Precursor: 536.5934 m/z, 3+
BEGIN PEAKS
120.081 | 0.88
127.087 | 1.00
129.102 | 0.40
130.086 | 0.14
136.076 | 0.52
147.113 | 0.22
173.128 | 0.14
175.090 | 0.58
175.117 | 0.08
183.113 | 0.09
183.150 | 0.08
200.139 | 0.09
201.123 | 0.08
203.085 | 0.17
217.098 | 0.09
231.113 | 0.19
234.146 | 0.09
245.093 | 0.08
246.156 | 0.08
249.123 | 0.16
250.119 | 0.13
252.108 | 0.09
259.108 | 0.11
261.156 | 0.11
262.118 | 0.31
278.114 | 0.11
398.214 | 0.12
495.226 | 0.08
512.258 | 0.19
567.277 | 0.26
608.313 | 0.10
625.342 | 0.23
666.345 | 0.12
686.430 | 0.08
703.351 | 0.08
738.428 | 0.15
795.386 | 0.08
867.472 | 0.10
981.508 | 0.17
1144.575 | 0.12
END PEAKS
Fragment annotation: 120.081 -> imm. F | 129.102 -> y1-H2O | 130.086 -> y1-NH3 | 136.076 -> imm. Y | 147.113 -> y1 | 175.090 -> a2 | 203.085 -> b2 | 250.119 -> internal-NY-CO | 252.108 -> internal-NH | 261.156 -> y2 | 262.118 -> internal-FN | 278.114 -> internal-NY | 398.214 -> y3 | 495.226 -> y4-NH3 | 512.258 -> y4 | 608.313 -> y5-NH3 | 625.342 -> y5 | 703.351 -> y11^2 | 738.428 -> y6 | 867.472 -> y7 | 981.508 -> y8 | 1144.575 -> y9
Peptide matches: {"AMFNYNEIINHNK": "high"}
Modifications: none
Error: +1.3 ppm
Cleavages seen: 10 of 12
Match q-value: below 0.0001
Order not shown by the fragments: A1-M2, F3-N4

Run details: Sample origin: Maribacter sp. MAR_2009_72. Sample details: strain: MAR_2009_72 (DSM 29384); material: cells; medium: HaHa_100V with 0.3 g/L casamino acids; treatment: galactose; dose: 2 g/L; time: harvest at OD600 0.25. Protein digestion was performed with trypsin. Data were collected with HCD fragmentation on Q Exactive HF.